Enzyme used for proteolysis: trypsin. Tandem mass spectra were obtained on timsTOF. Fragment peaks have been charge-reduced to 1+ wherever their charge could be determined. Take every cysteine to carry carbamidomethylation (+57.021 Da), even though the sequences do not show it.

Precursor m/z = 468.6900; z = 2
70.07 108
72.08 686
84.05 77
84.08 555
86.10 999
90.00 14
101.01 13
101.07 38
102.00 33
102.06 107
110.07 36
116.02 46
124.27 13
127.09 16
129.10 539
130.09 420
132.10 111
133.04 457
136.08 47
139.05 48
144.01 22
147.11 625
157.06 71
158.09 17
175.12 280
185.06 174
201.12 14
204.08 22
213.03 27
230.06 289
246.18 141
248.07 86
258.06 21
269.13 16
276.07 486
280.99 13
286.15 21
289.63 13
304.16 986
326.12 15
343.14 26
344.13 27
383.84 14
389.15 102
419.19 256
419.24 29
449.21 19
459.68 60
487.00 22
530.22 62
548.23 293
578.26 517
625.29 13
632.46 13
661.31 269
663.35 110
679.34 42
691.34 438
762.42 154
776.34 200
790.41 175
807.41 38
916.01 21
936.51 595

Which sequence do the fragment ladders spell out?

The precursor at m/z 468.6900, charge 2+, has a neutral mass of 935.365 Da.

Stepping through the y ions from the C-terminus, beginning from water plus a proton (19.018):
y1 175.12: +156.10 = R
y2 304.16: +129.04 = E
y3 419.19: +115.03 = D
y4 548.23: +129.04 = E
y5 661.31: +113.08 = L/I
y6 776.34: +115.03 = D
The gap from the last y ion to the whole peptide (MH+) is 160.03, which corresponds to C(+57.02)

The b series is read from the N-terminus and starts from a proton (1.007):
b2 276.07: +275.06 = a gap (could be C(+57.02) + D, in either order)
b3 389.15: +113.08 = L/I

We match the spectrum to CDLEDER, calculated mass 935.365 Da. The steps do not tell L from I, so the letters chosen there are not shown by the ladders.

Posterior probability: 0.99
Identified fragments:
| m/z | ion |
|---|---|
| 84.05 | imm E-H2O |
| 86.10 | imm L/I |
| 102.06 | imm E |
| 133.04 | a1 |
| 158.09 | y1-NH3 |
| 175.12 | y1 |
| 248.07 | a2 |
| 258.06 | b2-H2O |
| 276.07 | b2 |
| 286.15 | y2-H2O |
| 304.16 | y2 |
| 389.15 | b3 |
| 419.19 | y3 |
| 459.68 | precursor-H2O 2+ |
| 530.22 | y4-H2O |
| 548.23 | y4 |
| 661.31 | y5 |
| 776.34 | y6 |